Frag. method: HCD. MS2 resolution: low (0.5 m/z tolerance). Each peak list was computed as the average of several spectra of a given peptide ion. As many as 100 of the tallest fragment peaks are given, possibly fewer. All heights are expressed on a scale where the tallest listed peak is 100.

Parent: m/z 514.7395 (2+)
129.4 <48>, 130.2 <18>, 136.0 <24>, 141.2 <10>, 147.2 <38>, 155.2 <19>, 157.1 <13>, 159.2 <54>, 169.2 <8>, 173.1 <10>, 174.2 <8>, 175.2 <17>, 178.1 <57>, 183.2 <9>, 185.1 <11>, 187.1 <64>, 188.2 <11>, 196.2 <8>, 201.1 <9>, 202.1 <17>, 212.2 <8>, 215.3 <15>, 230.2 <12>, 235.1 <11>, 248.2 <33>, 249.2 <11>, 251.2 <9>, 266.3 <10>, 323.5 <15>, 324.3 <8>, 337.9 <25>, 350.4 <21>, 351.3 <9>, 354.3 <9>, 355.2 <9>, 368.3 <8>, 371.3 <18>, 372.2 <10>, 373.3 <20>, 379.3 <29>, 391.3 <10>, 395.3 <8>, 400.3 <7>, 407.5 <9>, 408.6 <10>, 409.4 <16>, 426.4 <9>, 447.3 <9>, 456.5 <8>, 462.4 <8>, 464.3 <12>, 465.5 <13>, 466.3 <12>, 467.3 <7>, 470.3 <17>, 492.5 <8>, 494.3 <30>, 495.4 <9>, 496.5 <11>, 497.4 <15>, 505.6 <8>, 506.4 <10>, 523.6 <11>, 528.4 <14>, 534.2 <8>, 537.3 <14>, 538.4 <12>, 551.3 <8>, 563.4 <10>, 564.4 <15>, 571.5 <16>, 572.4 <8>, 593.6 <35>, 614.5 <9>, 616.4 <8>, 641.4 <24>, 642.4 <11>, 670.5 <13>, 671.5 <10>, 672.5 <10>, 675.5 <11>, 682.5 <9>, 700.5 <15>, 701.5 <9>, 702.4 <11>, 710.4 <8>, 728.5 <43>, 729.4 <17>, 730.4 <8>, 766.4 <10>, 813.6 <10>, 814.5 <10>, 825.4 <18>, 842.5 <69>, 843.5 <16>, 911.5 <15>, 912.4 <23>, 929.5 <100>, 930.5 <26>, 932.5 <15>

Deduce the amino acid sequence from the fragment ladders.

In neutral form, the 2+ precursor at m/z 514.7395 has a mass of 1027.464 Da.

Starting from water plus a proton (19.018), the y series reads from the C-terminus:
y1 147.2: +128.2 = K/Q
y2 248.2: +101.0 = T
y3 379.3: +131.1 = M
y4 494.3: +115.0 = D
y5 641.4: +147.1 = F
y6 728.5: +87.1 = S
y7 842.5: +114.0 = N
y8 929.5: +87.0 = S
Gap from the last y ion to MH+: 99.0 = V

Spectrum assigned to VSNSFDMTK (calc. 1027.464 Da). The steps do not tell K from Q, so the letters chosen there are not shown by the ladders.

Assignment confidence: 0.99
Peak identities: y1 = 147.2, a2 = 159.2, b2-H2O = 169.2, b2 = 187.1, y2-H2O = 230.2, y2 = 248.2, y3 = 379.3, y8^2+ = 465.5, y4 = 494.3, y4 M+1 = 495.4, y5 = 641.4, y5 M+1 = 642.4, y6-H2O = 710.4, y6 = 728.5, y6 M+1 = 729.4, y7-NH3 = 825.4, y7 = 842.5, y7 M+1 = 843.5, y8-H2O = 911.5, y8-NH3 = 912.4, y8 = 929.5, y8 M+1 = 930.5